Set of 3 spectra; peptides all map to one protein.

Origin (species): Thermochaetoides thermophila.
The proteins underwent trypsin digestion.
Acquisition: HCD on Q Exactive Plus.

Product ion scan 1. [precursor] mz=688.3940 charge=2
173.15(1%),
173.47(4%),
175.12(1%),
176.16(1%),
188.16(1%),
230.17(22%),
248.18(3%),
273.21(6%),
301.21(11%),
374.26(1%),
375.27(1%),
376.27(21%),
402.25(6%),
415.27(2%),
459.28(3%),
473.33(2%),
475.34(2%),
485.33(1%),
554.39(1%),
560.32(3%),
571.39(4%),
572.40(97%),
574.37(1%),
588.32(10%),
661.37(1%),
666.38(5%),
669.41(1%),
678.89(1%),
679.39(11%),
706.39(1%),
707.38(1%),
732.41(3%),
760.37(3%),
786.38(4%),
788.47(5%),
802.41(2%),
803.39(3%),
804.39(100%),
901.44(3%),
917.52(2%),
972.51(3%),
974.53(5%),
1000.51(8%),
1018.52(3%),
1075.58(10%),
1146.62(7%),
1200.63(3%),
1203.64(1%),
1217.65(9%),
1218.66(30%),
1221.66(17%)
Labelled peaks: 230.17 = whole tag, 273.21 = a1, 301.21 = b1, 374.26 = a2, 376.27 = y1, 402.25 = b2, 459.28 = b3, 475.34 = y2, 554.39 = y3-H2O, 560.32 = a4, 572.40 = y3, 588.32 = b4, 669.41 = y4-H2O, 679.39 = precursor-H2O++, 786.38 = b6-H2O, 788.47 = y5, 804.39 = b6, 901.44 = b7, 917.52 = y6, 972.51 = a8, 974.53 = y7, 1000.51 = b8, 1075.58 = y8
Best match: (+229.16)-ATGETDPVK(+229.16)
Confidence: 99%
Alternative assignments: n/a

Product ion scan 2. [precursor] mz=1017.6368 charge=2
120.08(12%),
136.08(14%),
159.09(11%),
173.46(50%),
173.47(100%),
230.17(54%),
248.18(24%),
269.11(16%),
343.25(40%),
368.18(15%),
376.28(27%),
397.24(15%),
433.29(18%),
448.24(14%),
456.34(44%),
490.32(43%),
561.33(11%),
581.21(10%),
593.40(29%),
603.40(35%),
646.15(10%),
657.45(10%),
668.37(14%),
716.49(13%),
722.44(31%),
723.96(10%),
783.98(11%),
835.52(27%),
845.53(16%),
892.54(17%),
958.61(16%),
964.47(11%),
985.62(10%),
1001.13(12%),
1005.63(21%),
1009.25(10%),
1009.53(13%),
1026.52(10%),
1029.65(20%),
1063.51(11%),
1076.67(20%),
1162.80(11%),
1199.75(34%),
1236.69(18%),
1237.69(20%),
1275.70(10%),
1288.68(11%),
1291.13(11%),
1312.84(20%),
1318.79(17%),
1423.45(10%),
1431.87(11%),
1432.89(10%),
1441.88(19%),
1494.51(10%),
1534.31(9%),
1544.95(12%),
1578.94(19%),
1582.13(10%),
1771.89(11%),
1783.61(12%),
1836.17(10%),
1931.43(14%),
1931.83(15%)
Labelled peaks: 230.17 = whole tag, 343.25 = b1, 376.28 = y1, 433.29 = y2, 456.34 = b2, 490.32 = y3, 593.40 = b3, 603.40 = y4, 716.49 = y5, 722.44 = b4, 835.52 = b5, 845.53 = y6, 892.54 = b6, 958.61 = y7, 1005.63 = b7, 1029.65 = y8, 1076.67 = b8, 1199.75 = y10, 1312.84 = y11, 1318.79 = b10, 1431.87 = b11, 1441.88 = y12, 1544.95 = b12, 1578.94 = y13
Best match: (+229.16)-LLHELGLALEIIGGK(+229.16)
Confidence: 99%
Alternative assignments: n/a

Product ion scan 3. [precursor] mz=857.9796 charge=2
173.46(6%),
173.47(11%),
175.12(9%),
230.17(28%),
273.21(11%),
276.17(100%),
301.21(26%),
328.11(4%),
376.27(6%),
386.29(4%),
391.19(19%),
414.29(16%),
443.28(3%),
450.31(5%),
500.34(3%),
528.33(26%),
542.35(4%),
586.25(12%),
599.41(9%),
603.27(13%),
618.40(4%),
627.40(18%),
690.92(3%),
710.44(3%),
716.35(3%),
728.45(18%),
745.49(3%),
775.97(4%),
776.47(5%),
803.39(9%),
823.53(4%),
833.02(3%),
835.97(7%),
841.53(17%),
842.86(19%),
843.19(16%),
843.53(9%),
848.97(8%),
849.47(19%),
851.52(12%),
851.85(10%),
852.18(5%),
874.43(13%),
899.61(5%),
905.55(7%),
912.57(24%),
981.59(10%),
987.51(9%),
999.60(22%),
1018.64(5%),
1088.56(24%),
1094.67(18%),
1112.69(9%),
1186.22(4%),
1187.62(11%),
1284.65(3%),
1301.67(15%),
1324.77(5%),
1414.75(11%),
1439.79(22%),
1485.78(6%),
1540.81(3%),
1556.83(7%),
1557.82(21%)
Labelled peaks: 175.12 = y1, 230.17 = whole tag, 273.21 = a1, 276.17 = y2, 301.21 = b1, 328.11 = int. PDD, 386.29 = a2, 391.19 = y3, 414.29 = b2, 500.34 = a3, 528.33 = b3, 586.25 = y5-NH3, 599.41 = a4, 603.27 = y5, 627.40 = b4, 710.44 = b5-H2O, 716.35 = y6, 728.45 = b5, 803.39 = y7, 823.53 = b6-H2O, 841.53 = b6, 848.97 = precursor-H2O++, 849.47 = precursor-NH3++, 874.43 = y8, 912.57 = b7, 981.59 = b8-H2O, 987.51 = y9, 999.60 = b8, 1088.56 = y10, 1094.67 = b9-H2O, 1112.69 = b9, 1187.62 = y11, 1284.65 = y12-NH3, 1301.67 = y12, 1324.77 = b11, 1414.75 = y13, 1439.79 = b12
Best match: (+229.16)-ALNVTLASLPDDTR
Confidence: 99%
Alternative assignments: n/a

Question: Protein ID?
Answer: hydroxyacylglutathione hydrolase (CTHT_0066070, G0SGE8, Chaetomium thermophilum).

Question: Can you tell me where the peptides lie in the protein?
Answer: LLHELGLALEIIGGK (73-87), ALNVTLASLPDDTR (159-172), ATGETDPVK (235-243).

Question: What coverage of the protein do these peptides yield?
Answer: 38 of 511 residues (7%).